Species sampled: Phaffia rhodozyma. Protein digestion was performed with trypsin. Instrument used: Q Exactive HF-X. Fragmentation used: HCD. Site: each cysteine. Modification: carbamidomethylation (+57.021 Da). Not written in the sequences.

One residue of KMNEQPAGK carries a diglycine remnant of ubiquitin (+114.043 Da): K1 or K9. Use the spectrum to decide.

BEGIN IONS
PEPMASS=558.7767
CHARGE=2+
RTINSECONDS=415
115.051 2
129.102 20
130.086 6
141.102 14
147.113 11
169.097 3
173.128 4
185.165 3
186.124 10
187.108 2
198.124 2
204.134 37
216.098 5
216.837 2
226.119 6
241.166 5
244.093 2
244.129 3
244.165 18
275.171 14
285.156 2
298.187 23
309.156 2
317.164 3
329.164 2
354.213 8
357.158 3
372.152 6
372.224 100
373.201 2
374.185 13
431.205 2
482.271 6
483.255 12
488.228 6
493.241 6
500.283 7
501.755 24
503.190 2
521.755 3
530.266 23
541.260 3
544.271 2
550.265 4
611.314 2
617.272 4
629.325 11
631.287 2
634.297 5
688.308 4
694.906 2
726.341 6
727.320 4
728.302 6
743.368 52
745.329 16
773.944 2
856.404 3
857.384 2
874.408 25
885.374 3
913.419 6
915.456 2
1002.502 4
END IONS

Ion(s) y2 at 204.134, y4 at 372.224 and y8 at 874.408: match for K1, no match for K9. So it is K1: K(+114.04)MNEQPAGK.

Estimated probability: 99%
Interpreted peaks:
147.11	y1
204.13	y2
275.17	y3
372.22	y4
500.28	y5
629.33	y6
743.37	y7
874.41	y8
374.19	b2
488.23	b3
617.27	b4
745.33	b5
913.42	b7
129.10	y1-H2O
130.09	y1-NH3
186.12	y2-H2O
187.11	y2-NH3
354.21	y4-H2O
483.26	y5-NH3
611.31	y6-H2O
726.34	y7-NH3
856.40	y8-H2O
857.38	y8-NH3
357.16	b2-NH3
727.32	b5-H2O
728.30	b5-NH3
550.27	parent-NH3++
141.10	internal-PA-CO
169.10	internal-PA
198.12	internal-QP-CO
216.10	internal-NE-CO
226.12	internal-QP
244.09	internal-NE
372.15	internal-NEQ
503.19	internal-MNEQ